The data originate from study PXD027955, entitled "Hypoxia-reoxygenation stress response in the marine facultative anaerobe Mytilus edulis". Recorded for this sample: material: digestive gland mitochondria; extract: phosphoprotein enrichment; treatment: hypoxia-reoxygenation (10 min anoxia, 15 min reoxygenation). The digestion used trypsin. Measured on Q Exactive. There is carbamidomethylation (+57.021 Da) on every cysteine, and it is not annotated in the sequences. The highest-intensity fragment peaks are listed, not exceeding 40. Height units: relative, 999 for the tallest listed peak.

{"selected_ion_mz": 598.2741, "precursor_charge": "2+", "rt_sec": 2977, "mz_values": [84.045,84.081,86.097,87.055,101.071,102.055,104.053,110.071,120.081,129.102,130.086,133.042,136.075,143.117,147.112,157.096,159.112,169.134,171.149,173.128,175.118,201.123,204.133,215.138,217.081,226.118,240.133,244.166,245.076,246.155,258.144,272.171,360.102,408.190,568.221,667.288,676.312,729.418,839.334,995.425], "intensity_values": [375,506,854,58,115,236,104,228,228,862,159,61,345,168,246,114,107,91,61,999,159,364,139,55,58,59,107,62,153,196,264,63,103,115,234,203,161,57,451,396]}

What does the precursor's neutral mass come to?
That works out to 1194.534 Da: (m/z − 1.00728) × 2.

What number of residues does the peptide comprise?
Peptide length = 11 residues.

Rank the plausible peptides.
SIGVGDVCCTK [very strong]

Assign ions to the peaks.
- 84.081: imm. K-NH3
- 86.097: imm. L/I
- 129.102: y1-H2O
- 130.086: y1-NH3
- 133.042: imm. C(cam)
- 147.112: y1
- 157.096: GV internal
- 173.128: a2
- 201.123: b2
- 240.133: b3-H2O
- 258.144: b3
- 408.190: y3
- 568.221: y4
- 667.288: y5
- 839.334: y7
- 995.425: y9

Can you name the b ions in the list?
b2 and b3.

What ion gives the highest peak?
At m/z 173.128: a2, corresponding to the first 2 residues (SI), charge 1+, minus CO.

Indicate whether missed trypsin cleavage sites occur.
Missed sites: 0.

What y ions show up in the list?
y1, y3, y4, y5, y7 and y9.